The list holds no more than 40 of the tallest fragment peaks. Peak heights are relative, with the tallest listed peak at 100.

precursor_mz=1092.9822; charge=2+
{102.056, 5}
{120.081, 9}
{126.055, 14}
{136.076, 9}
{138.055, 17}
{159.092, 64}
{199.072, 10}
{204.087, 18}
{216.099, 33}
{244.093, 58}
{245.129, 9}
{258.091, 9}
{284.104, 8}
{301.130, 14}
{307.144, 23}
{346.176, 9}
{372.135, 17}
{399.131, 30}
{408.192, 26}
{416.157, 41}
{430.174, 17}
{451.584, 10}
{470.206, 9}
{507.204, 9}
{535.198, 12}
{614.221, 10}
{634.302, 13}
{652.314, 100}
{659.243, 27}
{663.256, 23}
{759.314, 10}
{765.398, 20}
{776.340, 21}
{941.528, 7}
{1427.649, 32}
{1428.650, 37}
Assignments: 307.144 y2 +C[Carbamidomethyl]K | 408.192 y3 +T | 652.314 y5 +PF | 765.398 y6 +L | 1427.649 y11 | 244.093 b2 +[Carbamidomethyl]-GE | 430.174 b3 +W | 659.243 b5 +ND | 634.302 y5-H2O | 216.099 a2 | 245.129 int(PF) | 258.091 int(PC[Carbamidomethyl]) | 301.130 int(WN) | 346.176 int(PFT) | 372.135 int(PC[Carbamidomethyl]N) | 416.157 int(WND) | 535.198 int(PC[Carbamidomethyl]NY) | 663.256 int(PC[Carbamidomethyl]NYQ) | 776.340 int(PC[Carbamidomethyl]NYQL) | 102.056 immonium E | 120.081 immonium F | 136.076 immonium Y | 159.092 immonium W | 1428.650 y11 13C
Candidate peptides:
  [Carbamidomethyl]-GEWNDVPC[Carbamidomethyl]NYQLPFTC[Carbamidomethyl]K	65%
  GE[Carbamidomethyl]WNDVPC[Carbamidomethyl]NYQLPFTC[Carbamidomethyl]K	10%
Neutral mass: 2183.950 Da

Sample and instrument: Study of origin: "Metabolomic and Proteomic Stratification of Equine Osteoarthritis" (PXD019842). The sample under study is from Equus caballus. The sample: material: synovial fluid; extract: ProteoMiner depleted. Enzyme: trypsin. What were the spectra measured on? Q Exactive.